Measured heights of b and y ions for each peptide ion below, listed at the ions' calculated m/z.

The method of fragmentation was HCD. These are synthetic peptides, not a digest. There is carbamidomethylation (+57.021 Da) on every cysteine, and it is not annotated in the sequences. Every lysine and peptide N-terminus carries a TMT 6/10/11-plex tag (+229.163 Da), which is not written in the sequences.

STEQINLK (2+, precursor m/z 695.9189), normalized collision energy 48
317.202, 45 (b1) | 376.276, 58 (y1) | 418.250, 32 (b2) | 489.360, 27 (y2) | 547.292, 93 (b3) | 603.403, 29 (y3) | 675.351, 100 (b4) | 716.487, 10 (y4) | 788.435, 18 (b5) | 844.545, 6 (y5) |
902.478, 22 (b6)

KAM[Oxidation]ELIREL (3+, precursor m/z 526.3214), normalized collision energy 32
132.102, 24 (y1) | 261.145, 6 (y2) | 294.218, 44 (b1^2+) | 329.736, 32 (b2^2+) | 403.254, 21 (b3^2+) | 417.246, 8 (y3) | 467.775, 58 (b4^2+) | 524.317, 100 (b5^2+) | 530.330, 15 (y4) | 580.859, 50 (b6^2+) |
643.414, 39 (y5) | 772.456, 24 (y6) | 990.529, 8 (y8)

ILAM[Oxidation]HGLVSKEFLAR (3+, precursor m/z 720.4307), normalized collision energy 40
175.119, 80 (y1) | 246.156, 10 (y2) | 343.254, 100 (b1) | 406.239, 9 (b5^2+) | 434.749, 13 (b6^2+) | 456.338, 60 (b2) | 491.291, 5 (b7^2+) | 496.808, 10 (y6^2+) | 506.309, 31 (y4) | 527.375, 75 (b3) |
540.324, 7 (y7^2+) | 589.858, 7 (y8^2+) | 635.351, 15 (y5) | 646.400, 10 (y9^2+) | 674.411, 21 (b4) | 674.911, 24 (y10^2+) | 743.441, 38 (y11^2+) | 868.491, 7 (b6) | 992.609, 10 (y6) | 1079.641, 31 (y7) |
1080.644, 13 (b8) | 1178.709, 21 (y8) | 1291.794, 9 (y9) | 1348.815, 32 (y10) | 1485.874, 15 (y11)

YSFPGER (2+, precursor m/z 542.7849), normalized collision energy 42
175.119, 100 (y1) | 304.162, 4 (y2) | 361.183, 3 (y3) | 393.234, 29 (b1) | 458.236, 33 (y4) | 480.266, 70 (b2) | 605.304, 9 (y5) | 627.334, 63 (b3) | 692.336, 26 (y6) | 724.387, 3 (b4) |
781.408, 19 (b5)

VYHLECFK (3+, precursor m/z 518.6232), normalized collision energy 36
262.176, 1 (y2^2+) | 315.184, 70 (b3^2+) | 329.239, 22 (b1) | 342.191, 4 (y3^2+) | 371.726, 14 (b4^2+) | 376.276, 39 (y1) | 436.247, 19 (b5^2+) | 492.302, 100 (b2) | 516.263, 6 (b6^2+) | 523.344, 42 (y2) |
531.784, 2 (y6^2+) | 629.361, 78 (b3) | 683.375, 54 (y3) | 742.445, 5 (b4) | 812.417, 45 (y4) | 871.488, 5 (b5) | 925.501, 9 (y5)